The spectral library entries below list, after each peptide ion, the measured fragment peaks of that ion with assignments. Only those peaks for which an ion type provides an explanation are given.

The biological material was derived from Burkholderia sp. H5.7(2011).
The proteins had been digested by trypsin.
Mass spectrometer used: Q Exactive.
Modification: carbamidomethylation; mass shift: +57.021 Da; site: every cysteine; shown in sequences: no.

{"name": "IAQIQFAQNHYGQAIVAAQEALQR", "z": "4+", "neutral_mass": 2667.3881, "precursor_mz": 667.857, "mzs": [185.129,200.103,214.156,242.150,258.107,271.140,286.151,303.178,313.187,363.698,370.209,398.276,416.262,426.273,487.300,616.343,686.341,701.400,727.377,741.867,744.401,750.374,777.381,785.893,798.414,815.440,842.437,869.452,886.476,985.544,1570.767], "intensities": [0.25,0.31,0.08,0.20,0.09,0.09,0.13,0.26,0.73,0.17,0.07,0.11,0.35,0.20,0.84,1.00,0.09,0.12,0.32,0.10,0.96,0.40,0.16,0.84,0.12,0.80,0.21,0.16,0.97,0.50,0.08], "label": ["b2","internal AQ","internal QI-28","internal QI","internal QE","internal AAQ","y2-17","y2","b3","y6-18(2+)","internal QIQ","a4","y3","b4","y4","y5","b12(2+)","b6","y6-17","b13-17(2+)","y6","b13(2+)","b14-17(2+)","b14(2+)","y7-17","y7","b15(2+)","y8-17","y8","y9","b14"]}
How sure: 0.99

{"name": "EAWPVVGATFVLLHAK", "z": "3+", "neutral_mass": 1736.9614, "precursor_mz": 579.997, "mzs": [120.081,129.103,147.113,159.092,169.134,173.092,183.077,197.129,200.141,201.087,209.103,218.151,228.135,251.151,284.139,291.191,296.196,353.218,355.210,364.237,369.156,387.165,424.255,435.270,464.787,468.294,519.807,525.303,528.811,565.278,578.350,627.882,676.413,680.447,769.442,827.509,928.563,999.595,1056.623,1137.683,1155.696,1254.759], "intensities": [0.16,0.04,0.03,1.00,0.41,0.10,0.04,0.35,0.01,0.04,0.03,0.04,0.01,0.01,0.01,0.01,0.09,0.04,0.13,0.01,0.05,0.02,0.04,0.01,0.01,0.11,0.01,0.04,0.03,0.01,0.05,0.01,0.12,0.13,0.03,0.10,0.11,0.04,0.21,0.01,0.24,0.03], "label": ["immonium F","y1-18","y1","immonium W","internal PV-28","a2","b2-18","internal PV","y2-18","b2","internal HA","y2","internal VGA","internal LH","internal WP","y5(2+)","internal PVV","internal PVVG","y3","internal LLH","b3-18","b3","internal PVVGA","internal LLHA","y8(2+)","y4","y10-18(2+)","internal PVVGAT","y10(2+)","b5-18","y11(2+)","y12(2+)","y13(2+)","y6","y14(2+)","y7","y8","y9","y10","y11-18","y11","y12"]}
How sure: 0.99